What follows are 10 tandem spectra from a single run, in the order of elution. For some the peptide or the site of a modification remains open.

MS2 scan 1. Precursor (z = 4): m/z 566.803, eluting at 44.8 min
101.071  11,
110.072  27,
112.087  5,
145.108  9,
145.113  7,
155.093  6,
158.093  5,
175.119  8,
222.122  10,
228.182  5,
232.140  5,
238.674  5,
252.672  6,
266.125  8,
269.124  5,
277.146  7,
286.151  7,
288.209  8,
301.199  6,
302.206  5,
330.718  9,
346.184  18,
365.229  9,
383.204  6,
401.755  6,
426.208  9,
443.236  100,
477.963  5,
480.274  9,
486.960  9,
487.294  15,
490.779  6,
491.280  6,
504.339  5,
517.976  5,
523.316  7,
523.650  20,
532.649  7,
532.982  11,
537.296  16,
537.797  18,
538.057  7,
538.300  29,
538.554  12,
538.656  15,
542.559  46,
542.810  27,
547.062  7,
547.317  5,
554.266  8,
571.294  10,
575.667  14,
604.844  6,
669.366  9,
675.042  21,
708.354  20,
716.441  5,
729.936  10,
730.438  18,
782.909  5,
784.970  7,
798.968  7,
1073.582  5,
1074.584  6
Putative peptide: (+144.10)-SK(+144.10)VGS(+79.97)TENIK(+144.10)HQPGGGR
Confidence: strong
Alternatives: (+144.10)-SK(+144.10)VGST(+79.97)ENIK(+144.10)HQPGGGR (very weak)
Chemical formula: C84[13C]9H159N29[15N]3O31P
Ions assigned, taking the likeliest candidate: [(101.071, "imm Q"), (110.072, "imm H"), (112.087, "imm R-17"), (145.108, "whole tag"), (158.093, "y1-17"), (175.119, "y1"), (222.122, "y5^2"), (232.140, "b1"), (252.672, "b2^2"), (266.125, "int HQ"), (269.124, "int PGGG"), (286.151, "y6^2"), (302.206, "b3^2"), (330.718, "b4^2"), (346.184, "y4"), (365.229, "b5-98^2"), (426.208, "y5-17"), (443.236, "y5"), (480.274, "b7-98^2"), (490.779, "y8^2"), (491.280, "y8^2 isotope"), (504.339, "b2"), (537.296, "b8-98^2"), (537.797, "b8-98^2 isotope"), (547.317, "y9^2"), (554.266, "y6-17"), (571.294, "y6"), (708.354, "y7"), (729.936, "b10-98^2"), (730.438, "b10-98^2 isotope"), (1073.582, "b8-98"), (1074.584, "b8-98 isotope")]

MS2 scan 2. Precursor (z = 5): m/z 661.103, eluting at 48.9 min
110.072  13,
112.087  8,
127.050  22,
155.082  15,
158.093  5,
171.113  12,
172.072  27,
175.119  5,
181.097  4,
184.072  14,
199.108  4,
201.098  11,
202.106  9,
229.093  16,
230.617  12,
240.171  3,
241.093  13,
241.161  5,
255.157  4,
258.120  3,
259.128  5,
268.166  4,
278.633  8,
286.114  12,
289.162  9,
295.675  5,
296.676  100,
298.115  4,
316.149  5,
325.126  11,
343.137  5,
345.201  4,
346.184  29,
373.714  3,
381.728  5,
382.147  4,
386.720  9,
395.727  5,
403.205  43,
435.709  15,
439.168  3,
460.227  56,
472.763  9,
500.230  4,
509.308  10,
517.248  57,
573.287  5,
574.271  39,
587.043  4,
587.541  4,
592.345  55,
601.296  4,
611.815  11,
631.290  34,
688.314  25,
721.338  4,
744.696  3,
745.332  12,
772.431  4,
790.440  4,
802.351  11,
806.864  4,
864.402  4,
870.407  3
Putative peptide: (+144.10)-RAHT(+79.97)PTPGIYM(+15.99)GRPTHSGGGGGGGGGGGGGGGGGGR
Confidence: strong
Chemical formula: C127[13C]3H206N50[15N]O47PS
Ions assigned: [(110.072, "imm H"), (112.087, "imm R-17"), (155.082, "int PG"), (158.093, "y1-17"), (171.113, "int GI"), (172.072, "int GGG"), (175.119, "y1"), (181.097, "int PT-18"), (199.108, "int PT"), (202.106, "y5^2"), (229.093, "int GGGG"), (230.617, "y6^2"), (255.157, "b3^2"), (259.128, "y7^2"), (268.166, "int PGI"), (289.162, "y3"), (296.676, "b4-98^2"), (316.149, "y9^2"), (345.201, "b5-98^2"), (346.184, "y4"), (395.727, "b6-98^2"), (403.205, "y5"), (435.709, "b6-18^2"), (460.227, "y6"), (472.763, "b8-98^2"), (509.308, "b3"), (517.248, "y7"), (574.271, "y8"), (592.345, "b4-98"), (631.290, "y9"), (688.314, "y10"), (745.332, "y11"), (790.440, "b6-98"), (802.351, "y12"), (870.407, "b6-18")]

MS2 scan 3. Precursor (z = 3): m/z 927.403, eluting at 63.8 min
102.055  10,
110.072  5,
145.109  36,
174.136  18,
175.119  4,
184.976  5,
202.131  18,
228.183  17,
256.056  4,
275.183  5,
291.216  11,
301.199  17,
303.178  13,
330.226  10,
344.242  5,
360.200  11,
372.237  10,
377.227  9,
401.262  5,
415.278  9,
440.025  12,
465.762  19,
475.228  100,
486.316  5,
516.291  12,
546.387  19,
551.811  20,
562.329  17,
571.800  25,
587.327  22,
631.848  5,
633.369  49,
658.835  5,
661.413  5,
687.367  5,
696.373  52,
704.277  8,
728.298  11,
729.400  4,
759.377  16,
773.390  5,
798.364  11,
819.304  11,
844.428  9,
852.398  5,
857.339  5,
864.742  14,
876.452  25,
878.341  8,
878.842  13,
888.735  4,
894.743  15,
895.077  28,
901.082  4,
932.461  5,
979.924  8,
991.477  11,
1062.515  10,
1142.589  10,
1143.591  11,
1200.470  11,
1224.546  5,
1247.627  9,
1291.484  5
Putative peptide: (+144.10)-GTGDC(+57.02)S(+79.97)DEEVDGK(+144.10)ADGADAK(+144.10)AAE
Confidence: very strong
Chemical formula: C99[13C]9H175N29[15N]3O49PS
Ions assigned: [(102.055, "imm E"), (145.109, "whole tag"), (174.136, "a1"), (202.131, "b1"), (275.183, "a2"), (303.178, "b2"), (330.226, "int GK(+144.10)"), (344.242, "int K(+144.10)A"), (360.200, "b3"), (401.262, "int GK(+144.10)A"), (415.278, "int AK(+144.10)A"), (475.228, "b4"), (486.316, "int AK(+144.10)AA"), (516.291, "int DGK(+144.10)A"), (562.329, "y4"), (633.369, "y5"), (687.367, "y12-18^2"), (696.373, "y12^2"), (704.277, "b6-98"), (819.304, "b7-98"), (876.452, "y8"), (894.743, "precursor-98^3"), (895.077, "precursor-98^3 isotope"), (932.461, "y16^2"), (991.477, "y9"), (1062.515, "y10"), (1291.484, "b11-98")]

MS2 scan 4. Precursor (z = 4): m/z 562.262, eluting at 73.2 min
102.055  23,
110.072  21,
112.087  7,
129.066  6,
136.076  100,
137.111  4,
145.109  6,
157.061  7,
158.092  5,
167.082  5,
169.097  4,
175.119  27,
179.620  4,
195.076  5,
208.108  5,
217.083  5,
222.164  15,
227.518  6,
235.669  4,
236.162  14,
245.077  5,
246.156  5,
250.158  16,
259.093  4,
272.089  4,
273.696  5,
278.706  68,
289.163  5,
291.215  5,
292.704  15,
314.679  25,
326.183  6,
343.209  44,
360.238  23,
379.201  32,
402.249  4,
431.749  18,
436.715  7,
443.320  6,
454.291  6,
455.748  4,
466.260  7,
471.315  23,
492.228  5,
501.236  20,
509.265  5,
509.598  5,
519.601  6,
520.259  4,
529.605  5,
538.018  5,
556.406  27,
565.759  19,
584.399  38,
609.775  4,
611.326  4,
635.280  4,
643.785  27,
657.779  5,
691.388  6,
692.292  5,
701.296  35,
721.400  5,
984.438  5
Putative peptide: (+144.10)-RGLLYDS(+79.97)SEEDEERPAR
Confidence: moderate
Alternatives: (+144.10)-RGLLYDSS(+79.97)EEDEERPAR (very weak)
Ions assigned, taking the likeliest candidate: [(102.055, "imm E"), (112.087, "imm R-17"), (136.076, "imm Y"), (145.109, "whole tag"), (158.092, "y1-17"), (169.097, "int PA"), (175.119, "y1"), (179.620, "b2^2"), (217.083, "int SE"), (236.162, "b3^2"), (245.077, "int ED"), (246.156, "y2"), (250.158, "y4^2"), (259.093, "int EE"), (292.704, "b4^2"), (314.679, "y5^2"), (326.183, "y3-17"), (343.209, "y3"), (379.201, "y6^2"), (431.749, "b6^2"), (436.715, "y7^2"), (443.320, "a3"), (454.291, "b3-17"), (466.260, "b7-98^2"), (471.315, "b3"), (492.228, "y8-18^2"), (501.236, "y8^2"), (556.406, "a4"), (565.759, "y9^2"), (584.399, "b4"), (611.326, "y5-17"), (635.280, "b14^3"), (643.785, "y11-98^2"), (701.296, "y12-98^2"), (984.438, "y8-17")]

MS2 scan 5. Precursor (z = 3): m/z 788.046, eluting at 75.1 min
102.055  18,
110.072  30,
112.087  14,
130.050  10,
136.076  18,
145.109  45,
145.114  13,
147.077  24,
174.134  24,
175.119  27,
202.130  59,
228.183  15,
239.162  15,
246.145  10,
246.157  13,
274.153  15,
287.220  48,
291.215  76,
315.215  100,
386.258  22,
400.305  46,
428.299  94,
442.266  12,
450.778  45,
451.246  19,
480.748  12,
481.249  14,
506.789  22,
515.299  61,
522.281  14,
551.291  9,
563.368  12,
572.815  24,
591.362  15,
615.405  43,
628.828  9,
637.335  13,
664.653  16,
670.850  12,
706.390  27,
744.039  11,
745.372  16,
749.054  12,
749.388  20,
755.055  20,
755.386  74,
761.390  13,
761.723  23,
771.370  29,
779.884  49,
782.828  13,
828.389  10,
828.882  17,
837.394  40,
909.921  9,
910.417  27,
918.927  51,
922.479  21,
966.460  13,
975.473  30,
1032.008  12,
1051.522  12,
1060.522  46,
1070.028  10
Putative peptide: (+144.10)-GLLYDS(+79.97)SEEDEERPARK(+144.10)
Confidence: strong
Chemical formula: C91[13C]6H157N26[15N]2O38P
Ions assigned: [(102.055, "imm E"), (112.087, "imm R-17"), (136.076, "imm Y"), (145.109, "whole tag"), (174.134, "a1"), (202.130, "b1"), (287.220, "a2"), (291.215, "y1"), (315.215, "b2"), (386.258, "y5^2"), (400.305, "a3"), (428.299, "b3"), (442.266, "y6-17^2"), (450.778, "y6^2"), (506.789, "y7-17^2"), (515.299, "y7^2"), (563.368, "a4"), (572.815, "y8^2"), (591.362, "b4"), (615.405, "y4"), (628.828, "y9-17^2"), (637.335, "y9^2"), (706.390, "b5"), (745.372, "y11^2"), (755.386, "precursor-98^3"), (779.884, "y12-98^2"), (837.394, "y13-98^2"), (918.927, "y14-98^2"), (975.473, "y15-98^2"), (1032.008, "y16-98^2")]

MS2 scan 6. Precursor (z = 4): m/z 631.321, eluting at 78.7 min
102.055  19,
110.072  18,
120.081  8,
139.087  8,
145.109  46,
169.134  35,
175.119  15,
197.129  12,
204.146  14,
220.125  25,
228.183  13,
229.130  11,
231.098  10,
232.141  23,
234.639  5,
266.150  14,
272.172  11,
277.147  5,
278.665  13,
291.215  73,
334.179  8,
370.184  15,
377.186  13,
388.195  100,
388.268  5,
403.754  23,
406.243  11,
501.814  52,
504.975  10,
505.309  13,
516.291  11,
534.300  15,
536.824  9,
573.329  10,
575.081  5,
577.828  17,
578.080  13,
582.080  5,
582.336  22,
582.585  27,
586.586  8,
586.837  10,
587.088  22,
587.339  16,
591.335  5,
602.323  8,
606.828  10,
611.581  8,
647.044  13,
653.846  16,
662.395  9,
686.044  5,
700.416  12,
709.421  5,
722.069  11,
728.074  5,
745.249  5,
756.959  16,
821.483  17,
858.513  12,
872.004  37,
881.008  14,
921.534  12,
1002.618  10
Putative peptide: (+144.10)-SSS(+79.97)PVTELTARS(+79.97)PVK(+144.10)QDK(+144.10)
Confidence: moderate
Alternatives: (+144.10)-SS(+79.97)SPVTELTARS(+79.97)PVK(+144.10)QDK(+144.10) (very weak)
Ions assigned, taking the likeliest candidate: [(102.055, "imm E"), (145.109, "whole tag"), (169.134, "int PV-28"), (197.129, "int PV"), (204.146, "a1"), (231.098, "int TE"), (232.141, "b1"), (291.215, "y1"), (388.195, "b3-98"), (403.754, "y4^2"), (406.243, "y2"), (501.814, "y6^2"), (516.291, "y3-18"), (534.300, "y3"), (606.828, "precursor-98^4"), (700.416, "y10-98^2"), (756.959, "y11-98^2"), (821.483, "y12-98^2"), (872.004, "y13-98^2"), (921.534, "y14-98^2"), (1002.618, "y6")]

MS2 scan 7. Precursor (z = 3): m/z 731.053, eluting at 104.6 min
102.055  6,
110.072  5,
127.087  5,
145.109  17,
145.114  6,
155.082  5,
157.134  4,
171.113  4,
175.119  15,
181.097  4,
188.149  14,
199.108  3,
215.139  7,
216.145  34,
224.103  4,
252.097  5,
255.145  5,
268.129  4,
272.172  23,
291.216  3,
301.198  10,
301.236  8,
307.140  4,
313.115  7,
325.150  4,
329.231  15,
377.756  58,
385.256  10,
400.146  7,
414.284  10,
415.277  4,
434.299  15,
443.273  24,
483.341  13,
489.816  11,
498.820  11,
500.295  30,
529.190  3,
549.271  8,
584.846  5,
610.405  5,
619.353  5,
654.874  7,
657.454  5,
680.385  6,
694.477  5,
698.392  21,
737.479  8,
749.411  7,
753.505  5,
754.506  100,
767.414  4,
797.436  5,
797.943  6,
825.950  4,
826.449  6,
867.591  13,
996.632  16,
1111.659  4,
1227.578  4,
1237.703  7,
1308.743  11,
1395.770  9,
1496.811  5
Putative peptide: (+144.10)-AINGPTSAS(+79.97)GDEIPK(+144.10)LPR
Confidence: very strong
Chemical formula: C86[13C]6H156N25[15N]2O32P
Ions assigned: [(102.055, "imm E"), (127.087, "int GP-28"), (145.109, "whole tag"), (155.082, "int GP"), (171.113, "int PT-28"), (175.119, "y1"), (181.097, "int PT-18"), (188.149, "a1"), (199.108, "int PT"), (216.145, "b1"), (255.145, "y2-17"), (272.172, "y2"), (301.236, "a2"), (329.231, "b2"), (377.756, "y5^2"), (385.256, "y3"), (415.277, "a3"), (434.299, "y6^2"), (443.273, "b3"), (483.341, "int IPK(+144.10)"), (489.816, "y7-18^2"), (498.820, "y7^2"), (500.295, "b4"), (584.846, "y9^2"), (619.353, "y10-98^2"), (654.874, "y11-98^2"), (657.454, "y4"), (680.385, "b6-18"), (698.392, "b6"), (737.479, "y5-17"), (754.506, "y5"), (767.414, "b7-18"), (797.436, "y14-98^2"), (797.943, "y14-98^2 isotope"), (825.950, "y15-98^2"), (826.449, "y15-98^2 isotope"), (867.591, "y6"), (996.632, "y7"), (1111.659, "y8"), (1237.703, "y10-98"), (1308.743, "y11-98"), (1395.770, "y12-98"), (1496.811, "y13-98")]

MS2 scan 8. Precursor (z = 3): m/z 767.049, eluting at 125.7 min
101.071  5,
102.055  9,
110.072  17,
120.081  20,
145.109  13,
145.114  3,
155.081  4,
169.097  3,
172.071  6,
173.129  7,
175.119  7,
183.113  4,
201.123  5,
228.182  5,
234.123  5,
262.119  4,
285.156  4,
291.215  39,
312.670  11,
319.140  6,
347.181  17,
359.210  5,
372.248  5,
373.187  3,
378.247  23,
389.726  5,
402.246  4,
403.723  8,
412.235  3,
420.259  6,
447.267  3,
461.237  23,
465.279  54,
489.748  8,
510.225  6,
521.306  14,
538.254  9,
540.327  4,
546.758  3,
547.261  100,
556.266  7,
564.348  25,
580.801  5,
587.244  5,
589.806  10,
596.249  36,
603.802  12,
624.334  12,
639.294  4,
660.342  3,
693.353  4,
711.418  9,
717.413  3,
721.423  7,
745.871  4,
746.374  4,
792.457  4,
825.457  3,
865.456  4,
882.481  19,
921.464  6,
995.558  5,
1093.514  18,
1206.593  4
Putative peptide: (+144.10)-ARHDS(+79.97)LDGDILGNFVSSK(+144.10)
Confidence: very strong
Chemical formula: C90[13C]6H156N27[15N]2O34P
Ions assigned: [(110.072, "imm H"), (120.081, "imm F"), (145.109, "whole tag"), (172.071, "int GN"), (234.123, "int NF-28"), (262.119, "int NF"), (285.156, "int LGN"), (291.215, "y1"), (312.670, "b4^2"), (319.140, "int GNF"), (347.181, "b5-98^2"), (372.248, "b2"), (378.247, "y2"), (403.723, "b6-98^2"), (447.267, "y3-18"), (461.237, "b7-98^2"), (465.279, "y3"), (489.748, "b8-98^2"), (510.225, "b7^2"), (547.261, "b9-98^2"), (564.348, "y4"), (587.244, "b9-18^2"), (596.249, "b9^2"), (603.802, "b10-98^2"), (624.334, "b4"), (660.342, "b11-98^2"), (693.353, "b5-98"), (711.418, "y5"), (745.871, "b13-98^2"), (746.374, "b13-98^2 isotope"), (825.457, "y6"), (865.456, "y7-17"), (882.481, "y7"), (921.464, "b7-98"), (995.558, "y8"), (1093.514, "b9-98"), (1206.593, "b10-98")]

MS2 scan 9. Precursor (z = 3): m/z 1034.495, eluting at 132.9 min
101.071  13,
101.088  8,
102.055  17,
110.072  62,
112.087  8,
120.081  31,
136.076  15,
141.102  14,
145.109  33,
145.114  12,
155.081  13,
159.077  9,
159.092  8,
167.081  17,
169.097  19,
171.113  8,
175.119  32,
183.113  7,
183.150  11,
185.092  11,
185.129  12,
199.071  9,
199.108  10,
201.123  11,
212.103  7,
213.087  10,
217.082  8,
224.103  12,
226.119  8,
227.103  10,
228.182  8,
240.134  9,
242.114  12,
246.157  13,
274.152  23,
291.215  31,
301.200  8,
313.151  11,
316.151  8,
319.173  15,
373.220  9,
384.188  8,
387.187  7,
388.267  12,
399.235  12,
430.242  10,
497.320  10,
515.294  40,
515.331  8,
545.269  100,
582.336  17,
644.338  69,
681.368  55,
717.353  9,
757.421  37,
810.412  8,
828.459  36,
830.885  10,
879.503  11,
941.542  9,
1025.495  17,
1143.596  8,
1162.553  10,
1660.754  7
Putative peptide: (+144.10)-EVGDVIALSDISPSGAADHSQEPS(+79.97)PVGSR
Confidence: very strong
Chemical formula: C124[13C]3H206N36[15N]O51P
Ions assigned: [(101.071, "imm Q"), (102.055, "imm E"), (110.072, "imm H"), (112.087, "imm R-17"), (145.109, "whole tag"), (167.081, "int SP-18"), (175.119, "y1"), (183.113, "int LS-18"), (185.092, "int SP"), (185.129, "int IA"), (199.108, "int EP-28"), (201.123, "int LS"), (224.103, "int PSG-18"), (227.103, "int EP"), (242.114, "int PSG"), (246.157, "a1"), (274.152, "b1"), (313.151, "int PSGA"), (316.151, "int LSD"), (319.173, "y3"), (373.220, "b2"), (384.188, "int PSGAA"), (387.187, "int ALSD"), (430.242, "b3"), (515.294, "y5"), (545.269, "b4"), (644.338, "b5"), (681.368, "y7-98"), (757.421, "b6"), (810.412, "y8-98"), (828.459, "b7"), (830.885, "y17-98^2"), (941.542, "b8"), (1025.495, "y10-98"), (1143.596, "b10"), (1162.553, "y11-98"), (1660.754, "y17-98")]

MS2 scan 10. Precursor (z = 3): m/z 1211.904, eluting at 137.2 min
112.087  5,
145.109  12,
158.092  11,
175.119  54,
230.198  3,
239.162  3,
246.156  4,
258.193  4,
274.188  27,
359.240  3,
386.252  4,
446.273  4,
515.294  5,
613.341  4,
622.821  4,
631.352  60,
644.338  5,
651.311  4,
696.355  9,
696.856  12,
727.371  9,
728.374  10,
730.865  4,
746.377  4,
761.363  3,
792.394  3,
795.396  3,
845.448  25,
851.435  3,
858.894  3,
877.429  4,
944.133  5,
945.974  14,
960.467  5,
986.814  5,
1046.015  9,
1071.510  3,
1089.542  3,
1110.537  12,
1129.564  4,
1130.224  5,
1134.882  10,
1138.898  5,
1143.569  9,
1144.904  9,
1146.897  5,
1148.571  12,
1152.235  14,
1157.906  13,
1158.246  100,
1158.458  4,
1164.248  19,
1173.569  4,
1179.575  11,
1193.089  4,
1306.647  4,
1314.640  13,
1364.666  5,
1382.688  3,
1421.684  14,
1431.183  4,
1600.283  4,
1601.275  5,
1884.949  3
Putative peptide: (+144.10)-LQEEM(+15.99)LQREEAESTLQS(+79.97)FRQDVDNASLAR
Confidence: strong
Chemical formula: C144[13C]3H242N44[15N]O58PS
Ions assigned: [(112.087, "imm R-17"), (145.109, "whole tag"), (158.092, "y1-17"), (175.119, "y1"), (230.198, "a1"), (246.156, "y2"), (258.193, "b1"), (359.240, "y3"), (386.252, "b2"), (446.273, "y4"), (515.294, "b3"), (613.341, "y6-18"), (622.821, "y11^2"), (631.352, "y6"), (644.338, "b4"), (696.355, "y12^2"), (696.856, "y12^2 isotope"), (727.371, "b5-64"), (728.374, "y7-18"), (730.865, "y13-98^2"), (746.377, "y7"), (845.448, "y8"), (851.435, "y15-98^2"), (858.894, "b13-17^2"), (960.467, "y9"), (1071.510, "y10-17")]

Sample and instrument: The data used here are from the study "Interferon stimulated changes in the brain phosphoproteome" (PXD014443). The sample was prepared from Mus musculus. Experimental condition: material: primary astrocytes; extract: singly phosphorylated peptides; fraction: 2. Protein digestion was performed with trypsin. Instrument for these spectra: Q Exactive.